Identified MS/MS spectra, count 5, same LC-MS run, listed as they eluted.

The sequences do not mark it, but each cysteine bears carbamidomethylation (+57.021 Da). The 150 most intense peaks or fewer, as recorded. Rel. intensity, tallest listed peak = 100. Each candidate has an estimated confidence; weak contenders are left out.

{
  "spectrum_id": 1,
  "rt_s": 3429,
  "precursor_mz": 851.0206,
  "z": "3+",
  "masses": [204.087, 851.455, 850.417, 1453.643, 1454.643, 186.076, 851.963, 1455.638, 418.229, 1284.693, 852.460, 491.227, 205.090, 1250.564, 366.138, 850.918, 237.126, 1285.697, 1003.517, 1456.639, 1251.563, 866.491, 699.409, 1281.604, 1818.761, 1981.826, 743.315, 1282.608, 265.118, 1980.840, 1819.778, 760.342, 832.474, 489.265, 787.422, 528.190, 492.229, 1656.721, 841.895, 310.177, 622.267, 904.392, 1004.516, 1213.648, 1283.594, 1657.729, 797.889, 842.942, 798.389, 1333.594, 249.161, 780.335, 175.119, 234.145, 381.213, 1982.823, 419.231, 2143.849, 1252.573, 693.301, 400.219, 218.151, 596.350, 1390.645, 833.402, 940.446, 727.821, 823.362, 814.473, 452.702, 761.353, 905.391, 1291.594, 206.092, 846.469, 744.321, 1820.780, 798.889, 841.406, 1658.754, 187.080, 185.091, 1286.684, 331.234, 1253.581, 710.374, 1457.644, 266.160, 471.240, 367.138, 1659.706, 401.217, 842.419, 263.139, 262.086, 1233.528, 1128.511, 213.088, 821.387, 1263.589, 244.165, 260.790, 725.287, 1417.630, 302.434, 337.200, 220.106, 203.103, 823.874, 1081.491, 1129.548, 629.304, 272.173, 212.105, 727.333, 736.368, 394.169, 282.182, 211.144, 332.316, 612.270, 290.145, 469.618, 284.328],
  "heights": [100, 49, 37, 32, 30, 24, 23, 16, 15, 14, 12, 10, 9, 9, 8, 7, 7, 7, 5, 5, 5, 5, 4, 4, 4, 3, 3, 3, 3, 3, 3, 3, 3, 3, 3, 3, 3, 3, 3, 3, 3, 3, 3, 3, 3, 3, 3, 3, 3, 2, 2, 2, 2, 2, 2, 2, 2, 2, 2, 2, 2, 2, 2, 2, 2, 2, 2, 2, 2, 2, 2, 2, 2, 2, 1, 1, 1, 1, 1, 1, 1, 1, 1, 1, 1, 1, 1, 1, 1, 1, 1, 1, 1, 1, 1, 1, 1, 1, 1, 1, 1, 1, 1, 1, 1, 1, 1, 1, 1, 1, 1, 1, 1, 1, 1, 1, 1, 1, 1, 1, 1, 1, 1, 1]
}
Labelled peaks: PS internal at 185.091, oxonium HexNAc-H2O at 186.076, oxonium HexNAc-H2O M+1 at 187.080, oxonium HexNAc at 204.087, oxonium HexNAc M+1 at 205.090, oxonium HexNAc M+2 at 206.092, oxonium HexHexNAc at 366.138, oxonium HexHexNAc M+1 at 367.138, y4 at 491.227, y4 M+1 at 492.229, oxonium Hex2HexNAc at 528.190, y5 at 622.267, b6 at 629.304, y6 at 693.301, b7-NH3 at 743.315, b7-NH3 M+1 at 744.321, b7 at 760.342, y7 at 780.335, Y0 at 1250.564, Y0 M+1 at 1251.563, Y0 M+2 at 1252.573, Y0 M+3 at 1253.581, Y1 at 1453.643, Y1 M+1 at 1454.643, Y1 M+2 at 1455.638, Y1 M+3 at 1456.639, Y2 at 1656.721, Y2 M+1 at 1657.729, Y3 at 1818.761, Y3 M+1 at 1819.778, Y3 M+2 at 1820.780, Y4 at 1980.840
Proposed sequence: LGN(HexNAc4Hex3)WSAMPSCK selected as M+2
Chance of being right: 90%
Protein match: Beta-2-glycoprotein 1 (APOH, P02749)
Residues: 251-261

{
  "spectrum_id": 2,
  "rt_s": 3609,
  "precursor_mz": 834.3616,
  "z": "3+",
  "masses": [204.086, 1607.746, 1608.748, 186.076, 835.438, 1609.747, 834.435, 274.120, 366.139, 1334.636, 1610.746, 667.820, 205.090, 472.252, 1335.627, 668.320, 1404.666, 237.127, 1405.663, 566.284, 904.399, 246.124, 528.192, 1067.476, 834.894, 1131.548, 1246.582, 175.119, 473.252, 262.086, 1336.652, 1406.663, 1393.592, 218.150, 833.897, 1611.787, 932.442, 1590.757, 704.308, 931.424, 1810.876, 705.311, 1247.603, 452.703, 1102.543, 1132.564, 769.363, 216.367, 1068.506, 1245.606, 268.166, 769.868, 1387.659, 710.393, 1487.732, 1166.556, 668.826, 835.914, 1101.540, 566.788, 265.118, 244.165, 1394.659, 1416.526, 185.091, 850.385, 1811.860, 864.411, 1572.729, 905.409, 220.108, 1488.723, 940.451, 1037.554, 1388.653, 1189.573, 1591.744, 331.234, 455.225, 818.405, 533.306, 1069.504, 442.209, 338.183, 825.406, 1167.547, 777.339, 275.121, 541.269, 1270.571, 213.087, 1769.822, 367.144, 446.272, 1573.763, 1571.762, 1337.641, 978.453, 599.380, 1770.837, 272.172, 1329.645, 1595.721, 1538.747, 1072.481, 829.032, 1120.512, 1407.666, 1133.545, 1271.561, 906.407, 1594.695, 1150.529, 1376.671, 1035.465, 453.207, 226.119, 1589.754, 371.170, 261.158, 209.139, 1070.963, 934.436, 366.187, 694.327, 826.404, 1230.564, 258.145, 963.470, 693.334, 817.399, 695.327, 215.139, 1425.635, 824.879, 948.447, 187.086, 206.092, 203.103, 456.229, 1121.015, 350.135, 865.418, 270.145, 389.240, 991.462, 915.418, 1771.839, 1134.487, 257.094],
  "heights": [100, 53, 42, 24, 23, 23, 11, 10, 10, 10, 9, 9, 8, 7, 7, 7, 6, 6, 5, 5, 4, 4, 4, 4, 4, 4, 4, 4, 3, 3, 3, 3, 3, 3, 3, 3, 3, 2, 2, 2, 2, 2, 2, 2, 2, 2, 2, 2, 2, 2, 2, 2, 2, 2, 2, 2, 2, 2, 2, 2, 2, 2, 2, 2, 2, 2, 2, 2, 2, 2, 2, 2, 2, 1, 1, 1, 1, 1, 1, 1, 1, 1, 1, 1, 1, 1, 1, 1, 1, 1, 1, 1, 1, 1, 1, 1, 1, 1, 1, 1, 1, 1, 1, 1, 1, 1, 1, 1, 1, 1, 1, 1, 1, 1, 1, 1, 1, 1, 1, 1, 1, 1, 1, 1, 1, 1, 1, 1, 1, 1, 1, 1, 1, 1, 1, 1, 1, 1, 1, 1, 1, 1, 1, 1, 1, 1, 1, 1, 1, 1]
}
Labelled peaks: y1 at 175.119, oxonium HexNAc-H2O at 186.076, oxonium HexNAc at 204.086, oxonium HexNAc M+1 at 205.090, oxonium HexNAc M+2 at 206.092, a2 at 246.124, y5-H2O 2+ at 258.145, PAV internal at 268.166, b2 at 274.120, b2 M+1 at 275.121, oxonium HexHexNAc at 366.139, oxonium HexHexNAc M+1 at 367.144, b3 at 371.170, b4 at 442.209, y4 at 446.272, oxonium Hex2HexNAc at 528.192, y5 at 533.306, b5 at 541.269, y11 2+ at 566.284, y11 2+ M+1 at 566.788, y6 at 693.334, b7-H2O at 694.327, b7-H2O M+1 at 695.327, y8 at 864.411, y8 M+1 at 865.418, y9 at 963.470, y11 at 1131.548, b12 at 1230.564, Y0 at 1404.666, Y0 M+1 at 1405.663, Y0 M+2 at 1406.663, Y0 M+3 at 1407.666, Y1 at 1607.746, Y1 M+1 at 1608.748, Y1 M+2 at 1609.747, Y1 M+3 at 1610.746
Proposed sequence: SWPAVGN(HexNAc3Hex3)CSSALR selected as M+1
Chance of being right: 90%
Protein match: Hemopexin (HPX, P02790)
Residues: 181-193

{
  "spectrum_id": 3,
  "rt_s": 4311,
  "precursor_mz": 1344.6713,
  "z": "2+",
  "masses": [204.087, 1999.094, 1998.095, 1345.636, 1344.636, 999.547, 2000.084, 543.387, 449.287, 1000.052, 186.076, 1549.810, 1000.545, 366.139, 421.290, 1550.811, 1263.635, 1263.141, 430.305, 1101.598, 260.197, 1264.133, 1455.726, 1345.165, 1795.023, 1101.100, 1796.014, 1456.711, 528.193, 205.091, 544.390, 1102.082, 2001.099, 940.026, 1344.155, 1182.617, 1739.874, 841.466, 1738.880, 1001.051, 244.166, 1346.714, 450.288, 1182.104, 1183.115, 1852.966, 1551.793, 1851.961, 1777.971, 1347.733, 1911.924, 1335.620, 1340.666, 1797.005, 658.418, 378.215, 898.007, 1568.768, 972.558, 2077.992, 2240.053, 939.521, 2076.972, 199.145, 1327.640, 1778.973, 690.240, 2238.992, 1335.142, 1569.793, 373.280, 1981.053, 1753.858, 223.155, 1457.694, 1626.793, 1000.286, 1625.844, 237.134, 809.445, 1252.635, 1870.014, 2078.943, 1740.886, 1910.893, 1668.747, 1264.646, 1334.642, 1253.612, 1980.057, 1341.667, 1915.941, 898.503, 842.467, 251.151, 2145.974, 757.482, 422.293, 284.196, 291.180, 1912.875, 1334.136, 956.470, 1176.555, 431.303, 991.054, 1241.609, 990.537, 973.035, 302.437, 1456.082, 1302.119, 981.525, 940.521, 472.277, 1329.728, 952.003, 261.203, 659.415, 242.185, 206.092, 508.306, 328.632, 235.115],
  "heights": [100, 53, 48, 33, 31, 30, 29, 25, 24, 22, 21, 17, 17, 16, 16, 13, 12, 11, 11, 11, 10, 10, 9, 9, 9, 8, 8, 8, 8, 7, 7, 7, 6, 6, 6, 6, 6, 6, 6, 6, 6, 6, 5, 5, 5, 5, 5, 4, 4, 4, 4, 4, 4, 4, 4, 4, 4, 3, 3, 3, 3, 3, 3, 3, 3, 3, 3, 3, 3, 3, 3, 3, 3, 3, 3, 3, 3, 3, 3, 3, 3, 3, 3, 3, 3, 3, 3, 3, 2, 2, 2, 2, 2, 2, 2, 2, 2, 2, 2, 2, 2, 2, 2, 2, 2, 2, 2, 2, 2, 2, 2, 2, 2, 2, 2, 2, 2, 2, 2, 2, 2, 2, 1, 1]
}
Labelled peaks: oxonium HexNAc-H2O at 186.076, b2 at 199.145, oxonium HexNAc at 204.087, oxonium HexNAc M+1 at 205.091, oxonium HexNAc M+2 at 206.092, LH-CO internal at 223.155, y2-H2O at 242.185, LH internal at 251.151, y2 at 260.197, y2 M+1 at 261.203, IGL internal at 284.196, oxonium HexHexNAc at 366.139, y3 at 373.280, a4 at 421.290, a4 M+1 at 422.293, y4 at 430.305, b4 at 449.287, b4 M+1 at 450.288, oxonium Hex2HexNAc at 528.193, y5 at 543.387, y5 M+1 at 544.390, y6 at 658.418, y6 M+1 at 659.415, y7 at 757.482, Y0 2+ at 898.007, Y0 2+ M+1 at 898.503, Y1 2+ at 999.547, Y1 2+ M+1 at 1000.052, Y1 2+ M+2 at 1000.545, Y1 2+ M+3 at 1001.051, Y2 2+ at 1101.100, Y2 2+ M+1 at 1101.598, Y3 2+ at 1182.104, b11 at 1252.635, Y4 2+ at 1263.141, Y4 2+ M+1 at 1263.635, Y4 2+ M+2 at 1264.133, Y0 at 1795.023, Y0 M+1 at 1796.014, Y0 M+2 at 1797.005, Y1 at 1998.095, Y1 M+1 at 1999.094, Y1 M+2 at 2000.084, Y1 M+3 at 2001.099
Proposed sequence: VVLHPN(HexNAc2Hex3)YSQVDIGLIK selected as M+1
Chance of being right: 90%
Protein match: Haptoglobin (HP, P00738)
Residues: 236-251

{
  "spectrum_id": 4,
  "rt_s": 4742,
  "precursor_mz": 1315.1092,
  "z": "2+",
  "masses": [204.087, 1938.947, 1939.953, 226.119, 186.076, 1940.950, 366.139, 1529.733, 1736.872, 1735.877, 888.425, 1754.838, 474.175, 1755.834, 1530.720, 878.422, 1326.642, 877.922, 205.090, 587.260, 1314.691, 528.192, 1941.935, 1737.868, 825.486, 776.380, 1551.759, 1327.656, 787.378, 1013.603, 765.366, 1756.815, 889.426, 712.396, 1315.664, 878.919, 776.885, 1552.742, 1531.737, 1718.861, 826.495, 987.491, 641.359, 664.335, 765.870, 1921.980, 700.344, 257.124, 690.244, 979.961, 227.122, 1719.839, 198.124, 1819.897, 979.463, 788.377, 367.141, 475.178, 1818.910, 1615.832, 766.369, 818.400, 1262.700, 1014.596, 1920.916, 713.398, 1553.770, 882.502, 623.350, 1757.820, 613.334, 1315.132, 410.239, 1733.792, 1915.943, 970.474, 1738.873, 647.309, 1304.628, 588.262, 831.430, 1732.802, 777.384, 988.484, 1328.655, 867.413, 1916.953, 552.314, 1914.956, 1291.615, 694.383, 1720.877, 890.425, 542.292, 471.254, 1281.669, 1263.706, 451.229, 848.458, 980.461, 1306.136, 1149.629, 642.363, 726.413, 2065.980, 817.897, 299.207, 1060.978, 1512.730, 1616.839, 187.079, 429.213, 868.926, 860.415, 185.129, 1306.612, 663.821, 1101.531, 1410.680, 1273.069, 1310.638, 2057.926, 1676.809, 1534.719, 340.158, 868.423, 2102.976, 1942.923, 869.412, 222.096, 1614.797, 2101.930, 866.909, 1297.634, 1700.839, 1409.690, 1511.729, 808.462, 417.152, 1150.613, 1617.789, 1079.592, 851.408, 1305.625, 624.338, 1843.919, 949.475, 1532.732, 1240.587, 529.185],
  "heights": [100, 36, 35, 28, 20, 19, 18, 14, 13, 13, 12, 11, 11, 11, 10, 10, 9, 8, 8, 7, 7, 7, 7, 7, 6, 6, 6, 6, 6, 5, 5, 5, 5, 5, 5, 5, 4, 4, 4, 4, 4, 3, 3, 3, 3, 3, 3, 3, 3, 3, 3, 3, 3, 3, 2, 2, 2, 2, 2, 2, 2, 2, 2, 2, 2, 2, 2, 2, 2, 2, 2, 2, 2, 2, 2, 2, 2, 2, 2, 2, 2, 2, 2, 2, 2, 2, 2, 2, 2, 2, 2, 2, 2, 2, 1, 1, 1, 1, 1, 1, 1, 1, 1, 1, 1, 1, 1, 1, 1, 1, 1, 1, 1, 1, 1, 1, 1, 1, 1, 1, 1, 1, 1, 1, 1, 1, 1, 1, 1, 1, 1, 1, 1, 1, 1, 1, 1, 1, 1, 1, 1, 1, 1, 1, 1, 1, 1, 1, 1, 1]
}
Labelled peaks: b2 at 185.129, oxonium HexNAc-H2O at 186.076, oxonium HexNAc-H2O M+1 at 187.079, PQ-CO internal at 198.124, oxonium HexNAc at 204.087, oxonium HexNAc M+1 at 205.090, PQ internal at 226.119, PQ internal M+1 at 227.122, y2 at 257.124, PQN internal at 340.158, oxonium HexHexNAc at 366.139, oxonium HexHexNAc M+1 at 367.141, b4 at 410.239, y3 at 417.152, PQPQ internal at 451.229, y4 at 474.175, y4 M+1 at 475.178, oxonium Hex2HexNAc at 528.192, y5 at 587.260, y5 M+1 at 588.262, y12 2+ at 663.821, y6 at 700.344, y14 2+ at 776.380, y14 2+ M+1 at 776.885, y14 2+ M+2 at 777.384, y7 at 787.378, y7 M+1 at 788.377, b8-NH3 at 831.430, b8 at 848.458, y8 at 888.425, y8 M+1 at 889.426, y8 M+2 at 890.425, y9 at 987.491, y10 at 1101.531, b11 at 1149.629, b12 at 1262.700, b12 M+1 at 1263.706, y12 at 1326.642, y12 M+1 at 1327.656, y12 M+2 at 1328.655, y14-NH3 at 1534.719, y14 at 1551.759, Y0 at 1735.877, Y0 M+1 at 1736.872, Y0 M+2 at 1737.868, Y0 M+3 at 1738.873, Y1 at 1938.947, Y1 M+1 at 1939.953, Y1 M+2 at 1940.950
Proposed sequence: ALPQPQN(HexNAc2Hex3)VTSLLGCTH selected as M+1
Chance of being right: 90%
Protein match: Hemopexin (HPX, P02790)
Residues: 447-462

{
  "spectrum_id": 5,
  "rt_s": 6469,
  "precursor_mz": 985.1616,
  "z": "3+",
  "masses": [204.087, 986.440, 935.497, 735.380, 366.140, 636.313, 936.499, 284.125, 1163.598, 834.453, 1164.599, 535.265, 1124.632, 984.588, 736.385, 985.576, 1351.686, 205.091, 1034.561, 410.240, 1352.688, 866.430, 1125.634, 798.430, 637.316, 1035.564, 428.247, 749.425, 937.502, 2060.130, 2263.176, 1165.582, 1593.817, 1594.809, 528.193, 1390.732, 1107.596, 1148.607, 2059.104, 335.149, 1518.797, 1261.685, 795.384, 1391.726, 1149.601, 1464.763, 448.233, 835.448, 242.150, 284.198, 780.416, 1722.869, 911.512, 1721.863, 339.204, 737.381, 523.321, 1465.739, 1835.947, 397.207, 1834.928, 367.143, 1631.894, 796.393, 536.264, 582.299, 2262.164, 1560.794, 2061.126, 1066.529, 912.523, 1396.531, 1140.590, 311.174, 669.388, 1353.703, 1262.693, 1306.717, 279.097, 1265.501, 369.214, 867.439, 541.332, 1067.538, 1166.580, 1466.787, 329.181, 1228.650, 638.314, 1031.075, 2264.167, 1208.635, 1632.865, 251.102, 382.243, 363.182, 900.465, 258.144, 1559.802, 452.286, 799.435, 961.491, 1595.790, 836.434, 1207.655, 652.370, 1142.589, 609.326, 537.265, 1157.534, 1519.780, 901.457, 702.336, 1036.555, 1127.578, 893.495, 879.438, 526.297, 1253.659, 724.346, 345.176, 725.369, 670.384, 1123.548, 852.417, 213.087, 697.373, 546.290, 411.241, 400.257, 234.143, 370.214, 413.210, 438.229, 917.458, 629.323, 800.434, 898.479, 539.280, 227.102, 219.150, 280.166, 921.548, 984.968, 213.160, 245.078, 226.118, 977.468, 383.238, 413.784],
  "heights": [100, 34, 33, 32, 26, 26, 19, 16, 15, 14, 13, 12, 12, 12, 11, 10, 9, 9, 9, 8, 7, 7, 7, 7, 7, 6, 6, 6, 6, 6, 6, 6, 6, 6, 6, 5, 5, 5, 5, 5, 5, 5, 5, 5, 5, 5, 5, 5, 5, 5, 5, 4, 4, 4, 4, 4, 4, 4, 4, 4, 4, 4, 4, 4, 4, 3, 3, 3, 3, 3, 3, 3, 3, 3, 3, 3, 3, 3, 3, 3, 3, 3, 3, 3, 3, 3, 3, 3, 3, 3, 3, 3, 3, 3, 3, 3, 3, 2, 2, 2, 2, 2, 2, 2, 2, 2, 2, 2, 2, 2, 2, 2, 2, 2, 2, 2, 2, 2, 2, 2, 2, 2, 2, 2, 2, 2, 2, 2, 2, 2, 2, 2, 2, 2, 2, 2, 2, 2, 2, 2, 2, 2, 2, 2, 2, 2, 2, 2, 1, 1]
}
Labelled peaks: oxonium HexNAc at 204.087, oxonium HexNAc M+1 at 205.091, VL internal at 213.160, b3 at 242.150, ASV internal at 258.144, b4-H2O at 311.174, b4 at 329.181, y2 at 335.149, oxonium HexHexNAc at 366.140, oxonium HexHexNAc M+1 at 367.143, a5 at 400.257, b5-H2O at 410.240, b5-H2O M+1 at 411.241, b5 at 428.247, y3 at 448.233, b6-H2O at 523.321, oxonium Hex2HexNAc at 528.193, y4 at 535.265, y4 M+1 at 536.264, y4 M+2 at 537.265, b6 at 541.332, y5 at 636.313, y5 M+1 at 637.316, y5 M+2 at 638.314, b7-NH3 at 652.370, b7 at 669.388, y6 at 735.380, y6 M+1 at 736.385, b8-H2O at 780.416, b8 at 798.430, b8 M+1 at 799.435, b8 M+2 at 800.434, y7 at 834.453, y7 M+1 at 835.448, b9-H2O at 893.495, b9 at 911.512, b9 M+1 at 912.523, y8 at 935.497, y8 M+1 at 936.499, y8 M+2 at 937.502, y9 at 1034.561, y9 M+1 at 1035.564, b11-NH3 at 1107.596, b11 at 1124.632, b11 M+1 at 1125.634, y10 at 1148.607, y10 M+1 at 1149.601, b12-H2O at 1207.655, b12-NH3 at 1208.635, y11 at 1261.685, y11 M+1 at 1262.693, b13-H2O at 1306.717, y12 at 1390.732, y12 M+1 at 1391.726, y13 at 1518.797, y14 at 1631.894, Y0 at 2059.104, Y1 at 2262.164, Y1 M+1 at 2263.176, Y1 M+2 at 2264.167
Proposed sequence: GIASVLQELNVTVVTSLCR, glycosylated (about 892 Da of glycan, composition uncertain), taking the precursor as the M+2 isotope peak
Chance of being right: 90%

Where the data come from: Sample origin: Homo sapiens. Human fingertip amputations were treated with a silicone finger cap with a reservoir from which wound fluid was collected at regular intervals during regeneration. Wound fluid proteomes were profiled by gel-based LC-MS/MS to characterize four clinically defined regeneration phases (coagulation, hypergranulation, proliferation, epithelialization). Each wound fluid sample was separated on a gel and cut into several regions that were measured separately. Sample conditions: material: wound fluid; clinical group: fingertip amputation wound; treatment: silicone finger cap. The peptides result from digestion with trypsin. MS/MS acquired on Q Exactive HF.